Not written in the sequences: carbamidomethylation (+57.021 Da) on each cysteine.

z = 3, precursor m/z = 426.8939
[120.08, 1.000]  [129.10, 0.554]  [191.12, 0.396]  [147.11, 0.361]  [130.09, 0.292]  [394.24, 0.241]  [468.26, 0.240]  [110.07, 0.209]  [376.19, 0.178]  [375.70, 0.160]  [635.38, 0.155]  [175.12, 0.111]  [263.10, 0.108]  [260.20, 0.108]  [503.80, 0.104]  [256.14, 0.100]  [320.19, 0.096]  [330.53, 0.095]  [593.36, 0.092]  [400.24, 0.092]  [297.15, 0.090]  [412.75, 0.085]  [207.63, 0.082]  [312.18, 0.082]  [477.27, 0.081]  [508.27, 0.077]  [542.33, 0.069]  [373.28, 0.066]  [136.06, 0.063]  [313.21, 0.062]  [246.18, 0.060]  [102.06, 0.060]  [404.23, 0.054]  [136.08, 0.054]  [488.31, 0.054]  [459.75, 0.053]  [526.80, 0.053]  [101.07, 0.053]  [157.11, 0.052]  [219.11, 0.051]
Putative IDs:
1. RRES[Phospho]KPAQVK	99%
Formula: C50H92N19O18P
Calculated mass: 1277.6605 Da
Cleavages seen: 4 of 9
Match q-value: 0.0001
Protein match: DUF676 domain-containing protein (NCU06117, Q7S5H1)
Protein positions: 559-568
Taxon: Neurospora crassa
Precursor neutral mass: 1277.660 Da
Identified fragments: 101.07 = Imm-Q, 102.06 = Imm-E, 129.10 = y1-H2O, 130.09 = y1-NH3, 147.11 = y1, 157.11 = b2(2+), 246.18 = y2, 256.14 = b4-H3PO4(2+), 297.15 = internal PAQ, 313.21 = b2, 320.19 = b5-H3PO4(2+), 394.24 = prec-H3PO4(3+), 404.23 = b7-H3PO4(2+), 468.26 = b8-H3PO4(2+), 542.33 = y5

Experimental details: The sample was obtained from Neurospora crassa. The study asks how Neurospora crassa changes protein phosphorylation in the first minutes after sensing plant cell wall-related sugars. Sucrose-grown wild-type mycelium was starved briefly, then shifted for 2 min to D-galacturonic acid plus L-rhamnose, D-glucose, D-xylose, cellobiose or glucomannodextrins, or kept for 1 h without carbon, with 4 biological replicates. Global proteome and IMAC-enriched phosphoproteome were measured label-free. The digestion used trypsin. Instrument | Q Exactive.